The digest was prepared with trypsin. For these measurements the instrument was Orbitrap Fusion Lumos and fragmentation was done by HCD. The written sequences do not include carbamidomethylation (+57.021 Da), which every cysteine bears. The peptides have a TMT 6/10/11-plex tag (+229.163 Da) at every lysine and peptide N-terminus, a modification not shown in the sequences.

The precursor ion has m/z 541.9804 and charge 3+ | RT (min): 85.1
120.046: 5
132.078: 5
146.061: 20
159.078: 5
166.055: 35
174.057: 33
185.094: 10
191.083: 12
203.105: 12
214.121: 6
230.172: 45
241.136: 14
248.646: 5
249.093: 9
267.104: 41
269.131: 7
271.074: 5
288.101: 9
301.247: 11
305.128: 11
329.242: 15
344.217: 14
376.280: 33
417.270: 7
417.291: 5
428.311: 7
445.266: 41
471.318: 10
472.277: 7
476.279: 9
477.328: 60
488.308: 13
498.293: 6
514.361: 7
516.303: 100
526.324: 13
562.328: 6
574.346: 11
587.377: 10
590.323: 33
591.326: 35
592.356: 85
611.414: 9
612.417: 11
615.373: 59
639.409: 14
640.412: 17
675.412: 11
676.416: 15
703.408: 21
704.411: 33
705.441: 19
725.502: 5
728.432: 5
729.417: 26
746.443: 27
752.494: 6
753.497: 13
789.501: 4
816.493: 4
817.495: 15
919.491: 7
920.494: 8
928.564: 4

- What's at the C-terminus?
  K = lysine.

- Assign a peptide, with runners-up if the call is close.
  {"NTAVNW(kyn)LDTK": "highly likely, 90%"}

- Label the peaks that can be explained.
  y1 (376.28), y2 (477.33), y3 (592.36), y4 (705.44), b1 (344.22), b2 (445.27), b3 (516.30), b4 (615.37), b5 (729.42), b6 (919.49), y3-18 (574.35), b3-18 (498.29), a2 (417.27), a3 (488.31), a4 (587.38), int VN (214.12), int NW(kyn) (305.13), intact tag (230.17), b6 13C (920.49)

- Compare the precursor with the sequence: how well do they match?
  We calculate m/z 541.9751, so the error is +9.8 ppm.

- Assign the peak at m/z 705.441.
  Identity of m/z 705.441: y4 - the last 4 residues (LDTK), charge 1+.

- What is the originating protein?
  Large ribosomal subunit assembly factor BipA (bipA, B8FWE0), residues 61 to 70.

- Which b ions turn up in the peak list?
  b1, b2, b3, b4, b5 and b6.